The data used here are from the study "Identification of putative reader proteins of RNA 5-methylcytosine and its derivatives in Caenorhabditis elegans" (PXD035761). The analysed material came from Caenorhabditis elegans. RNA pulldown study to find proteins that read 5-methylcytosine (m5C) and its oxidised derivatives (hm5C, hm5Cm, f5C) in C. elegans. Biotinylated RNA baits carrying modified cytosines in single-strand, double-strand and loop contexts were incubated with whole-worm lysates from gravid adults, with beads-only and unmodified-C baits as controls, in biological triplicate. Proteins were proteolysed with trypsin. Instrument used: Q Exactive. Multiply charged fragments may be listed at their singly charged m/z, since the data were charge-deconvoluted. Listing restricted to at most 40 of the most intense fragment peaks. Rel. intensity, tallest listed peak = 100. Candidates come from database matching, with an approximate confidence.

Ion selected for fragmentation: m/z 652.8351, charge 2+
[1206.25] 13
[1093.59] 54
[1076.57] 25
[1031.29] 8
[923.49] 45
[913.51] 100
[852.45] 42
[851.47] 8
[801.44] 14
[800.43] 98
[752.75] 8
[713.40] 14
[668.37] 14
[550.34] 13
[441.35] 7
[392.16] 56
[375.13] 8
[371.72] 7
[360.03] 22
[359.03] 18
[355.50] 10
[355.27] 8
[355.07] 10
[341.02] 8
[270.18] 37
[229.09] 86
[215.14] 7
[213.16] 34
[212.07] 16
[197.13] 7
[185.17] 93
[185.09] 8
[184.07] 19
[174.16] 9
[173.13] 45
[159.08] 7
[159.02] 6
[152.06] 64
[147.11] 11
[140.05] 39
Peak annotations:
550.34,y4
713.40,y5 +Y
800.43,y6 +S
913.51,y7 +I
1076.57,y8 +Y
229.09,b2 +NN
392.16,b3 +Y
212.07,b2-NH3
375.13,b3-NH3
Hits:
1) NNYISYVLYR, 99%
Monoisotopic mass: 1303.6561 Da; Precursor error: -0.3 ppm; Intensity explained: 38%; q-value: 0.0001; Observed mass: 1303.656 Da